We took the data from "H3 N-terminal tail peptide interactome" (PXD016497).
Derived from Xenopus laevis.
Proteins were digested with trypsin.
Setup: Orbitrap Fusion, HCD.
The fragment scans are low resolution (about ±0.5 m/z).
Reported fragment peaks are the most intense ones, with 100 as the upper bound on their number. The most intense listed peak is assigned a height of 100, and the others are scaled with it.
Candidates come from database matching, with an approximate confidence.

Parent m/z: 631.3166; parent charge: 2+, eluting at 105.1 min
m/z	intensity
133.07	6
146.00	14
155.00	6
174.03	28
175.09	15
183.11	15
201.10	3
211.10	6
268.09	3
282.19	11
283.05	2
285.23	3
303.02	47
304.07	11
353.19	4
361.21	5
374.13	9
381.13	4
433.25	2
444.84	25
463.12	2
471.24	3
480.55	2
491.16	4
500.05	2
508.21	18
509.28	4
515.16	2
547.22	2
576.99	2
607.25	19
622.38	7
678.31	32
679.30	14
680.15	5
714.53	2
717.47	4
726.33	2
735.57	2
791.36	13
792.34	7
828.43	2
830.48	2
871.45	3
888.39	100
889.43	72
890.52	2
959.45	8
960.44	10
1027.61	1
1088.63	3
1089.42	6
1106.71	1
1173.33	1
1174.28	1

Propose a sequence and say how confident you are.
(+42.01)-MEAPLAVFGER
Confidence: 99%

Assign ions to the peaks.
a1 (146.00), b1 (174.03), y1 (175.09), b2 (303.02), y2 (304.07), y3 (361.21), b3 (374.13), y8++ (444.84), y4-NH3 (491.16), y4 (508.21), y4 isotope (509.28), y5 (607.25), parent-H2O++ (622.38), y6 (678.31), y6 isotope (679.30), y7 (791.36), y7 isotope (792.34), y8-NH3 (871.45), y8 (888.39), y8 isotope (889.43), y9 (959.45), y10 (1088.63)